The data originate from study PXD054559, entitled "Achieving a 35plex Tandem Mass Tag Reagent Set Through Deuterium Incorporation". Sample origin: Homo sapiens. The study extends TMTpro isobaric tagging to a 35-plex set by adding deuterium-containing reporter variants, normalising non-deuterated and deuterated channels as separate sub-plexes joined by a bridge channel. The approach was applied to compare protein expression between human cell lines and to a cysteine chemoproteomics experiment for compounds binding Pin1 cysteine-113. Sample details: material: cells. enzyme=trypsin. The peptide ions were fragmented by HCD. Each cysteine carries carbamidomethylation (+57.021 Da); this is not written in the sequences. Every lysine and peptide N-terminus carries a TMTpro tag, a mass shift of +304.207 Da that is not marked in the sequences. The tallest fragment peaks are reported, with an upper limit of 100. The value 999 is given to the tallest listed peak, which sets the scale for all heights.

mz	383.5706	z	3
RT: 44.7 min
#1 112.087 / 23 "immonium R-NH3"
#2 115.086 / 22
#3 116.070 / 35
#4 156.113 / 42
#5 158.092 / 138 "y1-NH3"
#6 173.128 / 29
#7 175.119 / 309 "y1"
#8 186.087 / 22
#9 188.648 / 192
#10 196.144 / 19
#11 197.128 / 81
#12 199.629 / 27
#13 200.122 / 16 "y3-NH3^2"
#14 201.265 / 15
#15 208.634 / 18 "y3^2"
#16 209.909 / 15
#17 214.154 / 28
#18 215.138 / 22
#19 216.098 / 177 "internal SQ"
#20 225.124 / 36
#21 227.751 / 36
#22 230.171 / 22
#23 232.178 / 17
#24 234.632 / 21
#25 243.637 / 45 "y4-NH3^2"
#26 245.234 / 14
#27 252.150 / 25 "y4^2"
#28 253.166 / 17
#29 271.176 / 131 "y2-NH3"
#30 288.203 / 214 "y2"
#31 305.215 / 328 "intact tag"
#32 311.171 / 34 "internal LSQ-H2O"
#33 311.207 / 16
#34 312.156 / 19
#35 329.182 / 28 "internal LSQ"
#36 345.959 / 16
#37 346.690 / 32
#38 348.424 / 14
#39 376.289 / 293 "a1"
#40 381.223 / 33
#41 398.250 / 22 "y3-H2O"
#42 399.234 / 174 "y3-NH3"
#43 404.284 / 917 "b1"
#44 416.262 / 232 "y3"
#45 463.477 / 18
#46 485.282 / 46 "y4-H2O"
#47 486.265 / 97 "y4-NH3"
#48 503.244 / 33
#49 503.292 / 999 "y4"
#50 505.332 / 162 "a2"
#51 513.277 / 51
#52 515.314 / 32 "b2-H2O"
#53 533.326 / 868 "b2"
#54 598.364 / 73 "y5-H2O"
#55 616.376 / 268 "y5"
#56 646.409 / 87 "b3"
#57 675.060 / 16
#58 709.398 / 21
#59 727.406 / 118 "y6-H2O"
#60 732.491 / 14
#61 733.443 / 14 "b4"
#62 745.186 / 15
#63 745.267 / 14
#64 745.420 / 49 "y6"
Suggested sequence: VELSQLR
Confidence: 0.99
Modifications: only the fixed ones
Formula: C44[13C]7H90N12[15N]2O15
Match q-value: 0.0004
Order not fixed by the main ion series: none